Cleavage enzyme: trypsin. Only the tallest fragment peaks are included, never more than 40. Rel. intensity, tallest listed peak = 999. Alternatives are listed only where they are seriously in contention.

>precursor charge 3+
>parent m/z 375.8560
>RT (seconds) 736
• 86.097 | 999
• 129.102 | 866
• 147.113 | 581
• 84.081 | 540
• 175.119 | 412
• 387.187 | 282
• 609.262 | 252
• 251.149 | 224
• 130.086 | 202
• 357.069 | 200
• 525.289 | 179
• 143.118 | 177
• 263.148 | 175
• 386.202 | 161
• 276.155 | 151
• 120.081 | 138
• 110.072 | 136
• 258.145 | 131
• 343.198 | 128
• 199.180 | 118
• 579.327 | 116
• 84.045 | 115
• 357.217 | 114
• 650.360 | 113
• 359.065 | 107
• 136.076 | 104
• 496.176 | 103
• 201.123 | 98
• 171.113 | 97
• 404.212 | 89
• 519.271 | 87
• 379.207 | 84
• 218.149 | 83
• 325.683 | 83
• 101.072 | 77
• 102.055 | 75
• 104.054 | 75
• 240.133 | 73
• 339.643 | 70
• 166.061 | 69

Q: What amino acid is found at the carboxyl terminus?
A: Lysine (K)

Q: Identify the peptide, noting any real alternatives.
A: IHQDDIQEK
P(correct): 99%

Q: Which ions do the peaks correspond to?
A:
  84.05 immonium E-H2O
  84.08 immonium K-NH3
  86.10 immonium L/I
  101.07 immonium Q
  102.06 immonium E
  110.07 immonium H
  129.10 y(1)-H2O
  130.09 y(1)-NH3
  147.11 y(1)
  251.15 b(2)
  258.15 y(2)-H2O
  276.16 y(2)
  379.21 b(3)
  386.20 y(3)-H2O
  387.19 y(3)-NH3
  404.21 y(3)
  496.18 internal HQDD
  609.26 b(5)

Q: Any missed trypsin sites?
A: None.

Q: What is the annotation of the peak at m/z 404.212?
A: m/z 404.212 is y(3): the last 3 residues (QEK), charge 1+.

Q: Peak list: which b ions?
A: b2, b3 and b5.

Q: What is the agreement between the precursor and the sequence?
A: The calculated m/z comes out at 375.8560, for an error of 0.0 ppm.